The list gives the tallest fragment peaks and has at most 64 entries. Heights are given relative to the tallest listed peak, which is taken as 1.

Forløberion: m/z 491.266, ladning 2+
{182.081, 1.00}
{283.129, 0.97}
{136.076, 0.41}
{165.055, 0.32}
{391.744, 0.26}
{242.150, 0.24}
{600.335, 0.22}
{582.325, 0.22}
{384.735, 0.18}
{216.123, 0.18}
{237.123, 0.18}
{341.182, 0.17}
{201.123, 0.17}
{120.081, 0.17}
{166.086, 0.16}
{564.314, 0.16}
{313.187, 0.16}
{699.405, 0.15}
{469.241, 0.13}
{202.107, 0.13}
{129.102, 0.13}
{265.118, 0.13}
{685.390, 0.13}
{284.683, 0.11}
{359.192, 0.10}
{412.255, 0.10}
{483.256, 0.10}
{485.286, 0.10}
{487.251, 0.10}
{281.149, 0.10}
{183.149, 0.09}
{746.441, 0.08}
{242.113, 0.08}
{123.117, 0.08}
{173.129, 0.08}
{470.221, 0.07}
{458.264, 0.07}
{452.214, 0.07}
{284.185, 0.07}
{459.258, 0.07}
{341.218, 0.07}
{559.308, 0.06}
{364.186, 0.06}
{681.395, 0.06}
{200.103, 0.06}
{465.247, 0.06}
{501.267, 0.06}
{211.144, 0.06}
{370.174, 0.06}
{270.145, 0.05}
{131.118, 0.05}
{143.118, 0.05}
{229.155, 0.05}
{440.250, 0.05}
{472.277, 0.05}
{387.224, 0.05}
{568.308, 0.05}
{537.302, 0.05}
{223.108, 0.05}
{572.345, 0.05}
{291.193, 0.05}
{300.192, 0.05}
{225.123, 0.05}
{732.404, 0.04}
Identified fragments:
- y1 +Y, 182.081
- y2 +T, 283.129
- b2 +IQ, 242.150
- b3 +A, 313.187
- b5 +ST, 501.267
- b6 +V, 600.335
- b7 +V, 699.405
- y2-H2O, 265.118
- y3-H2O, 364.186
- b2-NH3, 225.123
- b5-H2O, 483.256
- b6-H2O, 582.325
- b7-H2O, 681.395
- internal-TV-CO, 173.129
- internal-QA, 200.103
- internal-TV, 201.123
- internal-TVV, 300.192
- internal-ASTV, 359.192
- internal-STVV, 387.224
- Y immonium, 136.076
Putative IDs:
- IQASTVVTY, 99%
Cleavages seen: 6 of 8; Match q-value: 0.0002; Protein's organism: Homo sapiens; Observed mass: 980.517 Da

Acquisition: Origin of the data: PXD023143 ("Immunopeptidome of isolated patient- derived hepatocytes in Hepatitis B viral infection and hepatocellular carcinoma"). Organism(s): Homo sapiens. Conditions of this sample: extract: HLA-I bound peptides (immunoprecipitation). Keep in mind that nobody digested this sample with a protease before measuring it. MS instrument: Orbitrap Fusion Lumos | fragmentation: HCD.